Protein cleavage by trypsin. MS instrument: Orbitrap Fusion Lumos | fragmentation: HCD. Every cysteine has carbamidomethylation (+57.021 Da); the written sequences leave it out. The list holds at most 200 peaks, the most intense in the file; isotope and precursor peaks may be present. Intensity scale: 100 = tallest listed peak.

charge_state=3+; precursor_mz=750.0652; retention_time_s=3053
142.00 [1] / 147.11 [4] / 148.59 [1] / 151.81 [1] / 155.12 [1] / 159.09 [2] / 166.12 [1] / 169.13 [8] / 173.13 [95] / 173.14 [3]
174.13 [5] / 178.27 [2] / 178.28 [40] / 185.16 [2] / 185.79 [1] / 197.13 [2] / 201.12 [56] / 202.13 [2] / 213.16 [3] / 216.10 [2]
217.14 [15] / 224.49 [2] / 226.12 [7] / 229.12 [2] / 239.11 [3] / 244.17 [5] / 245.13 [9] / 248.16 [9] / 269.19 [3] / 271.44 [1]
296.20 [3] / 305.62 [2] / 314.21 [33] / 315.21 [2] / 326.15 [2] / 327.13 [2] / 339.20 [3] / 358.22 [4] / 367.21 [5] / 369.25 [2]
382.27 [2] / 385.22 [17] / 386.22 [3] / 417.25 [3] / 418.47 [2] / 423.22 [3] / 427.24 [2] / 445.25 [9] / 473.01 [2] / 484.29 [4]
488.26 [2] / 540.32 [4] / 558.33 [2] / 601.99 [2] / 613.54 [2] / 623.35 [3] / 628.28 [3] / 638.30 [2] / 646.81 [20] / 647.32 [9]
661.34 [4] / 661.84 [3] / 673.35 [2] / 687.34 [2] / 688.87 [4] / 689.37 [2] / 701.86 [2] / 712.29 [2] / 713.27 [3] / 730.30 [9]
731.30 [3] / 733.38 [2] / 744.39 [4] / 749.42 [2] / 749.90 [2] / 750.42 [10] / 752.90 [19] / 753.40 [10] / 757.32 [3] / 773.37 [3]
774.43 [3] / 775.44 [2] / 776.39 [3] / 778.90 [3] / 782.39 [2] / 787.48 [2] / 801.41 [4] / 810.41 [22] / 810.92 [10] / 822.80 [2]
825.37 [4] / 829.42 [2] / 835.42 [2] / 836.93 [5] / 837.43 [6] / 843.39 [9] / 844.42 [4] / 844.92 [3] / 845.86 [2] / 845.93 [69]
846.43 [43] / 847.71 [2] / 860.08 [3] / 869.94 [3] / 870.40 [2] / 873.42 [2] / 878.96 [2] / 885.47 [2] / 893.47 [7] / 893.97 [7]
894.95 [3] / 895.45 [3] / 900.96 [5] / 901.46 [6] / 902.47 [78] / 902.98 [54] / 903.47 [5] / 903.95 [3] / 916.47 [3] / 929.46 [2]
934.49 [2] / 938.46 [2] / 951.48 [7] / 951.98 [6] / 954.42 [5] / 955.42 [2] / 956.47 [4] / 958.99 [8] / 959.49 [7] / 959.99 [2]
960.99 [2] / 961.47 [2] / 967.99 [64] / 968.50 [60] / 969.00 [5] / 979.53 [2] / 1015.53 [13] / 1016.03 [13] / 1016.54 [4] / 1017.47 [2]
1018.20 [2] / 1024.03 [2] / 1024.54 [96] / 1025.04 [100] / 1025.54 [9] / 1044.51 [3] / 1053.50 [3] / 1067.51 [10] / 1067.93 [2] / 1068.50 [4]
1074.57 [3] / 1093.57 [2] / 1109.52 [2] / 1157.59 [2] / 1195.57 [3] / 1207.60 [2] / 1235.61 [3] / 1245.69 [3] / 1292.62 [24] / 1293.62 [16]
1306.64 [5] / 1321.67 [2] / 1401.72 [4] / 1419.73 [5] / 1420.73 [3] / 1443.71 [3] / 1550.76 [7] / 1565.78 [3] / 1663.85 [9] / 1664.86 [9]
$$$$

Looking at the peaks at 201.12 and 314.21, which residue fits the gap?
Gap of 113.09 observed, consistent with residue mass 113.08 for leucine or isoleucine (L/I).

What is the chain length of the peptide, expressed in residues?
19 residues long.

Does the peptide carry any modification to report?
No, none to report.

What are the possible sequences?
TVLMLADQMISRIEYVHTK
Match confidence: almost certain, 99%

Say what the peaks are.
147.11 [y1] | 173.13 [a2] | 174.13 [a2 iso1] | 185.16 [internal VL-CO] | 201.12 [b2] | 202.13 [b2 iso1] | 213.16 [internal VL] | 217.14 [internal LM-CO] | 239.11 [internal HT] | 245.13 [internal LM] | 248.16 [y2] | 296.20 [b3-H2O] | 314.21 [b3] | 315.21 [b3 iso1] | 358.22 [internal LML] | 367.21 [y3-H2O] | 385.22 [y3] | 386.22 [y3 iso1] | 417.25 [a4] | 427.24 [b4-H2O] | 445.25 [b4] | 484.29 [y4] | 488.26 [internal MISR] | 540.32 [b5-H2O] | 558.33 [b5] | 623.35 [y10++] | 688.87 [y11++] | 689.37 [y11++ iso1] | 744.39 [b7] | 752.90 [y12++] | 753.40 [y12++ iso1] | 776.39 [y6] | 801.41 [y13-H2O++] | 810.41 [y13++] | 810.92 [y13++ iso1] | 836.93 [y14-H2O++] | 837.43 [y14-NH3++] | 845.93 [y14++] | 846.43 [y14++ iso1] | 893.47 [y15-H2O++] | 893.97 [y15-H2O++ iso1] | 902.47 [y15++] | 902.98 [y15++ iso1] | 903.47 [y15++ iso2] | 958.99 [y16-H2O++] | 959.49 [y16-H2O++ iso1] | 959.99 [y16-H2O++ iso2] | 967.99 [y16++] | 968.50 [y16++ iso1] | 969.00 [y16++ iso2] | 1015.53 [y17-H2O++] | 1016.03 [y17-H2O++ iso1] | 1016.54 [y17-H2O++ iso2] | 1024.54 [y17++] | 1025.04 [y17++ iso1] | 1025.54 [y17++ iso2] | 1245.69 [y10]

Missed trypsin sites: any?
1, after R12.

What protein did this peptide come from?
Casein kinase I isoform alpha-like (CSNK1A1L, Q8N752, Homo sapiens), residues 112 to 130 (shared; other genes: 2).

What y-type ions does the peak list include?
y1, y2, y3, y4, y6, y10, y11, y12, y13, y14, y15, y16 and y17.